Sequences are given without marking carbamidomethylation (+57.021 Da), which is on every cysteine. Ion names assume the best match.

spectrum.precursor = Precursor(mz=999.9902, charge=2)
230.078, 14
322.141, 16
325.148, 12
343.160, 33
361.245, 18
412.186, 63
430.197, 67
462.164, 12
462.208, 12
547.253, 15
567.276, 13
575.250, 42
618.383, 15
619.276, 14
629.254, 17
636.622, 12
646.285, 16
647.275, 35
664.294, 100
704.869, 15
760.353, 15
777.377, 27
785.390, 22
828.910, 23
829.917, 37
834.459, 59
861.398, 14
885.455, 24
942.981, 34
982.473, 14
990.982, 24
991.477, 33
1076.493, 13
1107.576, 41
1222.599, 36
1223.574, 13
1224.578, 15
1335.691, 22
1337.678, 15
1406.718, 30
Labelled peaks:
664.294 → b6+
430.197 → b4+
412.186 → b4-H2O+
834.459 → y7+
575.250 → b5-H2O+
1107.576 → y9+
1222.599 → y10+
647.275 → b6-NH3+
343.160 → b3+
991.477 → precursor-NH3++
1406.718 → y12+
777.377 → b7+
885.455 → y15++
990.982 → precursor-H2O++
828.910 → y14++
1335.691 → y11+
785.390 → y13++
361.245 → y3+
322.141 → internal SYA
646.285 → b6-H2O+
760.353 → b7-NH3+
618.383 → y5+
230.078 → b2+
861.398 → b15-H2O++
325.148 → b3-H2O+
Peptide: DNLSYALDCISEKETIK, firm, 99%
Modified residues: only the fixed ones | Calculated monoisotopic mass: 1997.9616 Da | Error: +2.1 ppm | Intensity explained: 76% | Backbone bonds with an ion: 10 of 16 | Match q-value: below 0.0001 | Measured neutral mass: 1997.966 Da | Residues whose order the peaks leave open: D1-N2, C9-I10, S11-E12, K13-E14, T15-K17

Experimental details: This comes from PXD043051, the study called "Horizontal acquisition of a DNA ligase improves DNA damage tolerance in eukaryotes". organism=Adineta vaga. Peptides were produced with trypsin as the protease. Spectra from timsTOF Pro.